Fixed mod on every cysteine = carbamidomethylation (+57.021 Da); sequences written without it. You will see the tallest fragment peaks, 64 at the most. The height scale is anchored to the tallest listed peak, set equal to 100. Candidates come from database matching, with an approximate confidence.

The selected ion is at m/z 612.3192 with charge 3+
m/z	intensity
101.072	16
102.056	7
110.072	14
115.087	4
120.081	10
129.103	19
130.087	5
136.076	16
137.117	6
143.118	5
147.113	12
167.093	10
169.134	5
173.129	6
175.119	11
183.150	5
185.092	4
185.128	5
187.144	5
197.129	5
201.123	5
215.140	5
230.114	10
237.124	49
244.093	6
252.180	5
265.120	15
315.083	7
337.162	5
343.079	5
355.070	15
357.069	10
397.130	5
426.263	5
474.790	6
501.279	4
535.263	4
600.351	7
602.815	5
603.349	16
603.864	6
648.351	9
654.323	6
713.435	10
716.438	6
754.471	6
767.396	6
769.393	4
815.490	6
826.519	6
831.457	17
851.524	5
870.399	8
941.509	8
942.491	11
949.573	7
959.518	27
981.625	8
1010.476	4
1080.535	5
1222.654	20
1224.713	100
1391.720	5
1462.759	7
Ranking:
#1 TASLADSSPIHTIQDLR(+10.01), probability 0.45
Measured neutral mass: 1833.936 Da
Fragment matches:
y1	185.13
y12	1391.72
y13	1462.76
b11	1080.54
imm(Q)	101.07
imm(H)	110.07

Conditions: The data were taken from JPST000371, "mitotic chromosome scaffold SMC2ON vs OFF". Origin (species): Gallus gallus. The sample: material: mitotic chromosome scaffold; silac mix: SMC2 on versus SMC2 off. Enzymatic digestion was performed using trypsin. MS instrument: LTQ Orbitrap Velos.